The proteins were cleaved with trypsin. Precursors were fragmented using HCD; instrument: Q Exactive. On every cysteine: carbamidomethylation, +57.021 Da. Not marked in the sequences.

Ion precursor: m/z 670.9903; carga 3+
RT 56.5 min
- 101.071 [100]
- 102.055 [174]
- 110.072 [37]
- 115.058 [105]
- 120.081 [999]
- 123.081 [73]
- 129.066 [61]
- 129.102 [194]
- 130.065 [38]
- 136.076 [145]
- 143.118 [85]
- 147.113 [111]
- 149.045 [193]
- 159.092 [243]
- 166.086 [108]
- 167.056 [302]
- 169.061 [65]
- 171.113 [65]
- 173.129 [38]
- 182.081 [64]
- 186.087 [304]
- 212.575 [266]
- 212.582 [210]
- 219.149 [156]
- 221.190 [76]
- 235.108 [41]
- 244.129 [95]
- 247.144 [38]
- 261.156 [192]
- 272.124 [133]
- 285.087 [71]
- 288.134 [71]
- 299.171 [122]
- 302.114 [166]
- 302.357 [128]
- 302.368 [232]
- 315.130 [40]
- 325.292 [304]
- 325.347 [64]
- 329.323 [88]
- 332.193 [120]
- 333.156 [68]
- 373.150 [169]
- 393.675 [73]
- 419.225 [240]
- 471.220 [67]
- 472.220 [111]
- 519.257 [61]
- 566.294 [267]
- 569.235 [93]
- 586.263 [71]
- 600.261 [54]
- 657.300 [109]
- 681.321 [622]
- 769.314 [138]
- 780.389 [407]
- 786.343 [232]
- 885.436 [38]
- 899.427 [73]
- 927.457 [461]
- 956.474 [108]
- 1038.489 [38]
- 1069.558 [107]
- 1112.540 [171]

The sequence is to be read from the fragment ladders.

Neutral precursor mass: 2009.949 Da, from m/z 670.9903 at charge 3+.

y ladder (C-terminus first), start = water + proton (19.018):
y1 147.113: +128.095 = K
y2 261.156: +114.043 = N
y3 332.193: +71.037 = A
y4 419.225: +87.032 = S
y5 566.294: +147.069 = F
y6 681.321: +115.027 = D
y7 780.389: +99.068 = V
y8 927.457: +147.068 = F
y10 1112.540: +185.083 = tentatively A + N, or G + Q, order unknown
What is left from the last y ion to MH+: 898.42 = an unresolved gap

Reading the b ions from the N-terminus, with a proton (1.007) as the start:
b2 302.114: +301.107 = tentatively D + W, order unknown
b3 373.150: +71.036 = A
b4 472.220: +99.070 = V
b5 586.263: +114.043 = N
b6 657.300: +71.037 = A
b7 786.343: +129.043 = E
b8 899.427: +113.084 = L/I

Combined: [301.107]AVNAEL[185.083]FVDFSANK. These steps give only the mass of each gap. L is written for L/I.

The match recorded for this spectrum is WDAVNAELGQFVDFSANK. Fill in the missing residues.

WD accounts for the 301.107 gap (calc. 301.106).
GQ accounts for the 185.083 gap (calc. 185.080).
Peptide mass: 2009.948 Da (calculated).

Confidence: 99%
Matched peaks: 147.113 y1, 261.156 y2, 332.193 y3, 419.225 y4, 566.294 y5, 681.321 y6, 780.389 y7, 927.457 y8, 1112.540 y10, 302.114 b2, 373.150 b3, 472.220 b4, 586.263 b5, 657.300 b6, 786.343 b7, 899.427 b8, 129.102 y1-H2O, 244.129 y2-NH3, 1038.489 y9-NH3, 519.257 y9-H2O++, 569.235 b5-NH3, 769.314 b7-NH3, 143.118 int. AV-CO, 171.113 int. AV, 186.087 int. NA, 219.149 int. FV-CO, 235.108 int. FS, 247.144 int. FV, 299.171 int. LGQ, 315.130 int. NAE, 333.156 int. GQF, 101.071 immonium Q, 102.055 immonium E, 120.081 immonium F, 159.092 immonium W